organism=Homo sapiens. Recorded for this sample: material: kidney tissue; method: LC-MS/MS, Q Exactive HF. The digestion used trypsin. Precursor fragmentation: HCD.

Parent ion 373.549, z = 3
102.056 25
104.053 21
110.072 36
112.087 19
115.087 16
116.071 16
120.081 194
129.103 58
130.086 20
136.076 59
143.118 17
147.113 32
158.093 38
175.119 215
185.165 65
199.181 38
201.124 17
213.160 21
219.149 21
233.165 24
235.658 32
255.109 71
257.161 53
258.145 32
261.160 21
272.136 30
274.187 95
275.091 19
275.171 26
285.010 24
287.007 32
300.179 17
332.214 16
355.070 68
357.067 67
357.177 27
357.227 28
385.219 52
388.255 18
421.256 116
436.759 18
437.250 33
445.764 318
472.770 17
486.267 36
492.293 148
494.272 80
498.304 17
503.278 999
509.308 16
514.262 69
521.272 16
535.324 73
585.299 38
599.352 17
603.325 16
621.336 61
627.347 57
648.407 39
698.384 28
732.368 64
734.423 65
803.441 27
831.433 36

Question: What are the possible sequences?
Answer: IDRLEAFVR
Estimated confidence: almost certain
Other candidates: n/a

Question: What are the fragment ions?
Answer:
* 175.119 = y1
* 274.187 = y2
* 421.256 = y3
* 492.293 = y4
* 621.336 = y5
* 734.423 = y6
* 445.764 = y7(2+)
* 503.278 = y8(2+)
* 385.219 = b3
* 498.304 = b4
* 627.347 = b5
* 698.384 = b6
* 158.093 = y1-NH3
* 257.161 = y2-NH3
* 603.325 = y5-H2O
* 436.759 = y7-H2O(2+)
* 437.250 = y7-NH3(2+)
* 494.272 = y8-H2O(2+)
* 201.124 = a2
* 357.227 = a3
* 599.352 = a5
* 272.136 = internal DR
* 514.262 = internal DRLE
* 102.056 = immonium E
* 112.087 = immonium R-NH3
* 120.081 = immonium F

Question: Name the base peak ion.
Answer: The peak at m/z 503.278 comes from y8(2+), that is, the last 8 residues (DRLEAFVR), charge 2+.

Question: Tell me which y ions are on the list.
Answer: y1, y2, y3, y4, y5, y6, y7 and y8.

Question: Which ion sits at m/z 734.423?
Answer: That peak, m/z 734.423, is y6: the last 6 residues (LEAFVR), charge 1+.